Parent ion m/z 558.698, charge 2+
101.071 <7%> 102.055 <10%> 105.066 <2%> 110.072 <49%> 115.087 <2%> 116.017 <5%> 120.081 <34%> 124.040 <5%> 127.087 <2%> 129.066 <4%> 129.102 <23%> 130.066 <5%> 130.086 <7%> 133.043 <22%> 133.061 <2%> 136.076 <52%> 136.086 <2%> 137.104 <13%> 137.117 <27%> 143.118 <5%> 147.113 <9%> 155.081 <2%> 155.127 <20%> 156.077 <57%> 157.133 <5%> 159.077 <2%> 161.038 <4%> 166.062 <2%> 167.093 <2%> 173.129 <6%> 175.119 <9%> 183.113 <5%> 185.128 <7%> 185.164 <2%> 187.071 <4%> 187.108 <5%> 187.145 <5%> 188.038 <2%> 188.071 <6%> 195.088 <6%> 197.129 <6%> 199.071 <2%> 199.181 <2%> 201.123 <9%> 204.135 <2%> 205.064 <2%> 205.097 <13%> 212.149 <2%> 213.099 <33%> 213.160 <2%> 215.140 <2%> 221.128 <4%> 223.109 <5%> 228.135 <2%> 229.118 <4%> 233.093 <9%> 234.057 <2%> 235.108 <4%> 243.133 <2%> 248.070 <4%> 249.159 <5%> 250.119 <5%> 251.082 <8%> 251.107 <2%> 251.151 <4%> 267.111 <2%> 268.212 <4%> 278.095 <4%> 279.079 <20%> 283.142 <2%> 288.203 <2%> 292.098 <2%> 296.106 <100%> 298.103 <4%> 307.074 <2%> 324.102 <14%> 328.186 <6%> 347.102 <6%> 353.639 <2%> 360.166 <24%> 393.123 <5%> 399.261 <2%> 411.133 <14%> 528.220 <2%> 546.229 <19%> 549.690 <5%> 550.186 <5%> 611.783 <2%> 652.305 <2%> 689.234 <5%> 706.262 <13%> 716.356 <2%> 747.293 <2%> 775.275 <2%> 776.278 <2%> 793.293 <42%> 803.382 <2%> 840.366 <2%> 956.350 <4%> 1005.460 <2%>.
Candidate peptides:
* C(+57.02)YSC(+57.02)GEFGH 99%
Molecular formula: C46H61N13O16S2 | Monoisotopic mass: 1115.3801 Da | Explained intensity: 60% | Bond coverage: 7 of 8 | Species: Homo sapiens | Neutral mass: 1115.381 Da
Peak labels: 156.077 y1; 213.099 y2; 360.166 y3; 546.229 y5; 706.262 y6; 353.639 y6++; 793.293 y7; 956.350 y8; 324.102 b2; 411.133 b3; 195.088 y2-H2O; 528.220 y5-H2O; 775.275 y7-H2O; 393.123 b3-H2O; 133.043 a1; 296.106 a2; 549.690 precursor-H2O++; 550.186 precursor-NH3++; 159.077 internal GE-CO; 187.071 internal GE; 205.097 internal FG; 248.070 internal SC(+57.02); 347.102 internal C(+57.02)GE; 102.055 immonium E; 110.072 immonium H; 120.081 immonium F; 136.076 immonium Y

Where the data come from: The specimen is from Homo sapiens. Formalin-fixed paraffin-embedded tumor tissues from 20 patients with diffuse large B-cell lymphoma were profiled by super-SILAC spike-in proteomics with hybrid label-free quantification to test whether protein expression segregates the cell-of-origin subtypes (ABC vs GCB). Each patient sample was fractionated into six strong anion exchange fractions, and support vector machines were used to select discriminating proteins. The data were collected using HCD fragmentation.